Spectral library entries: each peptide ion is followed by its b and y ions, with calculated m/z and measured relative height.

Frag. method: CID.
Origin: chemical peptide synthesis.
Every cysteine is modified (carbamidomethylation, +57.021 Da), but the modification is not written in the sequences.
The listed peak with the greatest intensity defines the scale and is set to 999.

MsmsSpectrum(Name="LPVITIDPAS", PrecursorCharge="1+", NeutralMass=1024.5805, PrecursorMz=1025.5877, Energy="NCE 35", MZ=[752.455, 920.545, 637.428, 716.383, 524.344, 310.213, 423.297, 603.298, 389.167, 815.451, 912.504], int=[999, 160, 150, 100, 80, 50, 50, 50, 20, 10, 10], label=["b7", "b9", "b6", "y7", "b5", "b3", "b4", "y6", "y4", "y8", "y9"])

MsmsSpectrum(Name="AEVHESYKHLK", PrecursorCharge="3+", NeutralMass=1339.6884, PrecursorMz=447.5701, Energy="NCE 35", MZ=[570.812, 521.277, 201.087, 635.333, 597.799, 388.227, 397.256, 437.214, 566.257, 541.257, 525.351, 300.155, 147.113, 904.489, 199.132, 260.197, 327.148, 408.680, 688.414, 775.446, 944.447, 219.111, 344.711, 452.748, 472.727, 653.289, 816.352], int=[999, 509, 250, 250, 160, 90, 90, 70, 70, 60, 50, 40, 30, 30, 20, 20, 20, 20, 20, 20, 20, 10, 10, 10, 10, 10, 10], label=["y9^2", "y8^2", "b2", "y10^2", "b10^2", "y6^2", "y3", "b4", "b5", "b9^2", "y4", "b3", "y1", "y7", "y3^2", "y2", "b6^2", "b7^2", "y5", "y6", "b8", "b4^2", "y5^2", "y7^2", "b8^2", "b6", "b7"])

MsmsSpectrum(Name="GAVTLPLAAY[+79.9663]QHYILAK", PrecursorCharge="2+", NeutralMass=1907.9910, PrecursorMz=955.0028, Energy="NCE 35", MZ=[1467.740, 734.373, 1186.566, 1257.603, 841.439, 790.915, 1115.529, 890.974, 872.499, 1578.772, 442.266, 926.492, 607.381, 744.440, 881.950, 1370.687, 1691.856, 331.234, 629.305, 1302.624, 1465.688, 444.318, 723.440, 329.182, 652.403, 685.847, 794.477, 846.431, 1165.565, 1580.824, 1762.893, 789.889, 1037.507], int=[999, 659, 280, 240, 210, 180, 150, 100, 90, 90, 60, 60, 50, 50, 50, 50, 50, 40, 40, 40, 40, 30, 30, 20, 20, 20, 20, 20, 20, 20, 20, 10, 10], label=["y12", "y12^2", "y9", "y10", "y14^2", "y13^2", "y8", "y15^2", "y7", "b14", "b5", "y16^2", "y5", "y6", "b16^2", "y11", "b15", "y3", "y10^2", "b12", "b13", "y4", "b8", "b4", "b7", "y11^2", "b9", "b15^2", "b11", "y13", "b16", "b14^2", "b10"])

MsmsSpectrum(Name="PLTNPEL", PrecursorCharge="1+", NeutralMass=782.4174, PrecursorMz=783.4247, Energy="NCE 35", MZ=[426.235, 358.197, 652.330, 472.240, 573.288, 523.287, 312.192, 686.372, 261.145], int=[999, 709, 360, 190, 140, 100, 80, 40, 10], label=["b4", "y3", "b6", "y4", "y5", "b5", "b3", "y6", "y2"])

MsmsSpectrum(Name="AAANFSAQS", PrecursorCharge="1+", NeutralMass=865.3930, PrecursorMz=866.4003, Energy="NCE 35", MZ=[761.358, 633.299, 475.230, 562.262, 724.326, 653.289, 539.246, 328.162, 392.178], int=[999, 380, 210, 160, 130, 110, 100, 20, 20], label=["b8", "b7", "b5", "b6", "y7", "y6", "y5", "b4", "y4"])